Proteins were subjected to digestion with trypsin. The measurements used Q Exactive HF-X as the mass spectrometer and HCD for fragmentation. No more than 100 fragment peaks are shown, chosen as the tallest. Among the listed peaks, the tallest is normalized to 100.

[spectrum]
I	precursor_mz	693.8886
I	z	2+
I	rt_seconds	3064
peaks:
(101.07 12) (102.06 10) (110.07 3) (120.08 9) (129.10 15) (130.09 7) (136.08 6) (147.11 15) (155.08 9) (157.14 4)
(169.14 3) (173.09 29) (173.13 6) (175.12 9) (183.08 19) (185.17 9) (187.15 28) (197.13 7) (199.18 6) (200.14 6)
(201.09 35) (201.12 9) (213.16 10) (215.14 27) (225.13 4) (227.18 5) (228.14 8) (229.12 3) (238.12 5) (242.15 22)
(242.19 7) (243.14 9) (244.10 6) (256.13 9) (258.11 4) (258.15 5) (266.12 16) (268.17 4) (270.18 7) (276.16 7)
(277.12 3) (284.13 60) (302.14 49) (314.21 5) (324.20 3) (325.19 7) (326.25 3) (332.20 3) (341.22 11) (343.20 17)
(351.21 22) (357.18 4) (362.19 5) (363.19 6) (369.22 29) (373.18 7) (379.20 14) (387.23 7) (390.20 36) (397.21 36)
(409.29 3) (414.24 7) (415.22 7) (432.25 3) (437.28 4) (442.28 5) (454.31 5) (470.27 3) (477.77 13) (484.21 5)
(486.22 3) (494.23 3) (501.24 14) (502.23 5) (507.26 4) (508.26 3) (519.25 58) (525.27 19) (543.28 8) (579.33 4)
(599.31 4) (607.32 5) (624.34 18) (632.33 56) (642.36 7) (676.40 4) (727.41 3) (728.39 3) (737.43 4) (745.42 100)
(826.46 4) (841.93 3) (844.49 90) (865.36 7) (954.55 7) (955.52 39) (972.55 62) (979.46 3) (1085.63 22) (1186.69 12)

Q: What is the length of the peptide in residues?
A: 12 residues.

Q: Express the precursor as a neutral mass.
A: The m/z less the proton mass (1.00728), all multiplied by 2, is 1385.763 Da.

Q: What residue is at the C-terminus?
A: It is lysine (K).

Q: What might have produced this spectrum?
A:
  EATLQVLIENEK (0.99)

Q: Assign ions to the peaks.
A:
101.07 → Imm-Q
102.06 → a1
129.10 → y1-18
130.09 → y1-17
147.11 → y1
173.09 → a2
183.08 → b2-18
185.17 → internal-VL-28
187.15 → internal-TL-28
197.13 → internal-TL-18
199.18 → internal-LI-28
200.14 → internal-QV-28
201.09 → b2
213.16 → internal-VL
215.14 → internal-TL
225.13 → internal-IE-18
227.18 → internal-LI
228.14 → internal-QV
242.15 → internal-LQ
243.14 → internal-IE
244.10 → internal-EN
258.15 → y2-18
276.16 → y2
284.13 → b3-18
302.14 → b3
325.19 → internal-TLQ-18
326.25 → internal-VLI
341.22 → internal-LQV
343.20 → internal-TLQ
357.18 → internal-IEN
373.18 → y3-17
387.23 → a4
390.20 → y3
397.21 → b4-18
414.24 → internal-ATLQ
415.22 → b4
454.31 → internal-LQVL
470.27 → internal-LIEN
477.77 → y8-18(2+)
486.22 → internal-IENE
501.24 → y4-18
502.23 → y4-17
519.25 → y4
525.27 → b5-18
543.28 → b5
624.34 → b6-18
632.33 → y5
642.36 → b6
727.41 → y6-18
728.39 → y6-17
737.43 → b7-18
745.42 → y6
844.49 → y7
954.55 → y8-18
955.52 → y8-17
972.55 → y8
1085.63 → y9
1186.69 → y10

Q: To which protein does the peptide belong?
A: Transcriptional regulator for iron transport and metabolism (fur, A0A1D2LIJ0, Brochothrix thermosphacta), residues 24 to 35.

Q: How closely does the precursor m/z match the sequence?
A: The m/z should be 693.8774 in theory, so the error is +16.2 ppm.

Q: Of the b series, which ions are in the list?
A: b2, b3, b4, b5 and b6.